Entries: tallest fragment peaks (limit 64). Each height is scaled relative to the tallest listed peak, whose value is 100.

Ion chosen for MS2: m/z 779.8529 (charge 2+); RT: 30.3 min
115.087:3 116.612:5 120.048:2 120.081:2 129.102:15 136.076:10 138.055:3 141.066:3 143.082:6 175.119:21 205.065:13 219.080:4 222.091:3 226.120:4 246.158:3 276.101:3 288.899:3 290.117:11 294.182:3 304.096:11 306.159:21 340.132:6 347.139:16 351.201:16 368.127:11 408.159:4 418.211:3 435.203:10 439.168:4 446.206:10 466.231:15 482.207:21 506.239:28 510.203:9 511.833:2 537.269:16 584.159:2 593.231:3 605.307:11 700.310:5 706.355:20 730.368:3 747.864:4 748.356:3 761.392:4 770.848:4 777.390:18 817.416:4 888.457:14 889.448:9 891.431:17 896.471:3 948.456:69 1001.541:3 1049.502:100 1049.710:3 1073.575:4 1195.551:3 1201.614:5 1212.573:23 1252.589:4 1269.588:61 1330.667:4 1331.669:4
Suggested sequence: AAM(+15.99)GYTGNATVAEMR (99%)
Modifications: oxidation on M3; Elemental formula: C63H103N19O23S2; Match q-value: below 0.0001; Protein: Inosine-5'-monophosphate dehydrogenase (guaB, A1AZL0); Position in protein: 435-449; Taxon: Paracoccus denitrificans; Neutral mass: 1557.691 Da; Residues whose order the peaks leave open: none
Peak labels:
175.12	y1
306.16	y2
435.20	y3
506.24	y4
605.31	y5
706.36	y6
777.39	y7
891.43	y8
948.46	y9
1049.50	y10
1212.57	y11
1269.59	y12
143.08	b2
290.12	b3
347.14	b4
510.20	b5
1195.55	y11-NH3
700.31	y13-NH3^2
226.12	b3-CH4SO
446.21	b5-CH4SO
593.23	b6-H2O
115.09	a2
482.21	a5
770.85	prec-H2O^2
205.07	internal M(+15.99)G
219.08	internal AM(+15.99)
276.10	internal AM(+15.99)G
368.13	internal M(+15.99)GY
439.17	internal AM(+15.99)GY
136.08	Imm-Y

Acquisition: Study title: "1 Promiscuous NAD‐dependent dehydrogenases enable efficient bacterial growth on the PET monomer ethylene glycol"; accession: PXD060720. The sample material stems from Paracoccus denitrificans SD1. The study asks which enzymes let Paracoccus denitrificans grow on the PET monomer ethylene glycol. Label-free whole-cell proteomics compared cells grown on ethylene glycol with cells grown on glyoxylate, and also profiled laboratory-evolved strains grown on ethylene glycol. Experimental condition: material: cells. The proteins were cleaved with trypsin. MS/MS on Orbitrap Exploris 480, fragmentation by HCD.